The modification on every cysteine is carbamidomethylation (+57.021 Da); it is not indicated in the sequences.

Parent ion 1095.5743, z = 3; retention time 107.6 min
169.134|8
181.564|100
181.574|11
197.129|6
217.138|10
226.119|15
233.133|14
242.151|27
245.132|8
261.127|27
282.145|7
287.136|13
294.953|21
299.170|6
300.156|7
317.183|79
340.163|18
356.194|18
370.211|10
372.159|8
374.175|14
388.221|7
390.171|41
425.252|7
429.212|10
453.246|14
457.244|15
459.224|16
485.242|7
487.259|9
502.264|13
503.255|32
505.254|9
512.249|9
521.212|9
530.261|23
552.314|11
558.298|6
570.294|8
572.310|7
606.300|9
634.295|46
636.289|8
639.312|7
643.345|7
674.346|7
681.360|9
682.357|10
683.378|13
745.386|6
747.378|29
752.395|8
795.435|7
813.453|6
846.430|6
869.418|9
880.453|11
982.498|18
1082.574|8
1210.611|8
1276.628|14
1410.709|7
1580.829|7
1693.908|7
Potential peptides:
  M[Oxidation]IEIMLPVFDAPQNLVEQAK[Acetyl]LTAATNAK[Acetyl]Q (prob. 25%)
  MIEIM[Oxidation]LPVFDAPQNLVEQAK[Acetyl]LTAATNAK[Acetyl]Q (prob. 10%)
  none of these (prob. 65%)
These differ only in where the modification sits.
Observed mass: 3283.701 Da
Marked peaks, assuming the first: [(317.183, "y2"), (634.295, "b5"), (390.171, "b3"), (503.255, "b4"), (747.378, "b6"), (261.127, "b2"), (530.261, "PVFDA internal"), (340.163, "PQN internal"), (356.194, "QNL internal"), (459.224, "PVFD internal"), (457.244, "TNAK[Acetyl] internal"), (453.246, "PQNL internal"), (233.133, "a2"), (374.175, "EIM internal"), (1276.628, "b11"), (287.136, "ATN internal"), (683.378, "b6-CH4SO"), (502.264, "y4"), (552.314, "PQNLV internal"), (370.211, "y3-H2O"), (681.360, "PQNLVE internal"), (606.300, "a5"), (487.259, "IEIM internal"), (372.159, "b3-H2O"), (570.294, "b5-CH4SO"), (388.221, "y3"), (300.156, "y2-NH3"), (674.346, "y6"), (485.242, "b4-H2O"), (745.386, "y7"), (846.430, "y8"), (299.170, "y2-H2O"), (197.129, "b2-CH4SO")]

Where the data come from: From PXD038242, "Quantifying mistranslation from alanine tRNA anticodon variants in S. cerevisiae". Sample from Saccharomyces cerevisiae. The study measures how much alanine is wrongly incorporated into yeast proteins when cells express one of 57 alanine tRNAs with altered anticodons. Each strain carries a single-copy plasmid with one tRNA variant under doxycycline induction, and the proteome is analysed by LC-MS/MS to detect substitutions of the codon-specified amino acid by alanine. Sample conditions: material: cells; medium: medium lacking leucine and uracil. Protease: trypsin. Spectra were acquired by HCD fragmentation; the instrument was Orbitrap Eclipse.